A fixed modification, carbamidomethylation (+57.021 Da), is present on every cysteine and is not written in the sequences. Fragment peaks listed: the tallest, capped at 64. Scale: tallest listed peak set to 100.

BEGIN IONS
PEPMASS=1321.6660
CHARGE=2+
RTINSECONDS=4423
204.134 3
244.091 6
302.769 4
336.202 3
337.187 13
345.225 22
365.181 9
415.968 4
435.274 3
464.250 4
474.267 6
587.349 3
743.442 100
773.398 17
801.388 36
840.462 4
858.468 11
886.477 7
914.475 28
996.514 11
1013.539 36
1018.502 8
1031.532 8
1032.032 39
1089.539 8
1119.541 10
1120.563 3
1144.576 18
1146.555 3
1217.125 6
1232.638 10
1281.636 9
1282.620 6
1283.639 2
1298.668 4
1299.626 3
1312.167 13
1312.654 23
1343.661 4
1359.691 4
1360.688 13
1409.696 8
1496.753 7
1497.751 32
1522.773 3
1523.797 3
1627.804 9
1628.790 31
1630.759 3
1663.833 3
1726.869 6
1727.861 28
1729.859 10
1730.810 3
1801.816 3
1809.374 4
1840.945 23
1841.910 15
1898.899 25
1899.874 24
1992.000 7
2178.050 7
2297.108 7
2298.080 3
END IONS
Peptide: [-17.0265]-QPGVVDAHLVM[+15.9949]HQLTCNGVLEGIR
ID confidence: 80%
Close rivals: [-17.0265]-QPGVVDAH[+15.9949]LVMHQLTCNGVLEGIR (prob. 10%)
Ion assignments (best match):
- a4, 337.187
- y3, 345.225
- b4, 365.181
- b5, 464.250
- y4, 474.267
- y5, 587.349
- y7, 743.442
- y8-NH3, 840.462
- b11, 1146.555
- b12, 1283.639
- parent-H2O^2, 1312.654
- y12, 1359.691
- y13, 1496.753
- b17, 1899.874
- b21, 2298.080

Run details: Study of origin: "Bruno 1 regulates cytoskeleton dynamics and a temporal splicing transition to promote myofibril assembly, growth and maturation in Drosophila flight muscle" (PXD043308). Organism: Drosophila melanogaster. Sample conditions: material: flight muscle. Digestion protease: trypsin. The instrument was Q Exactive HF, and the fragmentation method was HCD.